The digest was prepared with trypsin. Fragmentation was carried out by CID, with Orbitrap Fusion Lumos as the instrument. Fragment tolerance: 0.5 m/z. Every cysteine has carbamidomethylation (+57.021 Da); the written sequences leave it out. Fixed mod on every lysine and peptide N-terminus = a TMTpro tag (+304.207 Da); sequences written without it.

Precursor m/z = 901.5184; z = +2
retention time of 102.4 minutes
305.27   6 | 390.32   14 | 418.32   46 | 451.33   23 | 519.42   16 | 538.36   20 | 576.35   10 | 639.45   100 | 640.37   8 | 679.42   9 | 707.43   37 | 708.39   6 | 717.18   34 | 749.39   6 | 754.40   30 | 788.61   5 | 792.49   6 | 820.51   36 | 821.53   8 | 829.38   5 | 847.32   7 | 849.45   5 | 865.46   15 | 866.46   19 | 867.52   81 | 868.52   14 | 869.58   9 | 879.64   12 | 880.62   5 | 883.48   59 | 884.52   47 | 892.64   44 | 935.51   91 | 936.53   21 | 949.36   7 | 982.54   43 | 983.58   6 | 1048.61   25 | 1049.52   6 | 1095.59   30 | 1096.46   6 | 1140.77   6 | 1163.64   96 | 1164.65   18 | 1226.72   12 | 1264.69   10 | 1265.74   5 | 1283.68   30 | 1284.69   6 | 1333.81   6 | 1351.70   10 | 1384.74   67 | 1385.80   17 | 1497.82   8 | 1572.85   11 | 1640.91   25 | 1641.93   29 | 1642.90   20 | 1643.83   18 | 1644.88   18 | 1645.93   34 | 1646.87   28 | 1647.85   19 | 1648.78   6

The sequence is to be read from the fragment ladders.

Precursor m/z 901.5184, charge 2+, neutral mass 1801.022 Da.

Stepping through the y ions from the C-terminus, beginning from water plus a proton (19.018):
y1 451.33: +432.31 = K(+304.21)
y2 538.36: +87.03 = S
y3 639.45: +101.09 = T
y4 754.40: +114.95 = D
y5 867.52: +113.12 = L/I
y6 982.54: +115.02 = D
y7 1095.59: +113.05 = L/I
y8 1226.72: +131.13 = M
y9 1283.68: +56.96 = G
y10 1384.74: +101.06 = T
Going from the last y ion to the whole peptide (MH+): 417.29 = L/I with the terminal +304.21

Take a proton (1.007) as the start and read the b series from the N-terminus:
b1 418.32: +417.31 = L/I with the terminal +304.21
b2 519.42: +101.10 = T
b3 576.35: +56.93 = G
b4 707.43: +131.08 = M
b5 820.51: +113.08 = L/I
b6 935.51: +115.00 = D
b7 1048.61: +113.10 = L/I
b8 1163.64: +115.03 = D
b9 1264.69: +101.05 = T
b10 1351.70: +87.01 = S
From the final b ion to the whole peptide (MH+ minus water): 432.32 = K(+304.21)

Match = ITGMIDLDTSK, mass (calc.) = 1801.015 Da. The steps do not tell L from I, so the letters chosen there are not shown by the ladders.

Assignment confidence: firm, 99%
Peak annotations: 390.32 a1, 418.32 b1, 451.33 y1, 519.42 b2, 538.36 y2, 576.35 b3, 639.45 y3, 640.37 y3 isotope, 679.42 a4, 707.43 b4, 708.39 b4 isotope, 754.40 y4, 792.49 a5, 820.51 b5, 821.53 b5 isotope, 849.45 y5-H2O, 867.52 y5, 868.52 y5 isotope, 892.64 precursor-H2O²⁺, 935.51 b6, 936.53 b6 isotope, 982.54 y6, 983.58 y6 isotope, 1048.61 b7, 1049.52 b7 isotope, 1095.59 y7, 1096.46 y7 isotope, 1163.64 b8, 1164.65 b8 isotope, 1226.72 y8, 1264.69 b9, 1283.68 y9, 1284.69 y9 isotope, 1333.81 b10-H2O, 1351.70 b10, 1384.74 y10, 1385.80 y10 isotope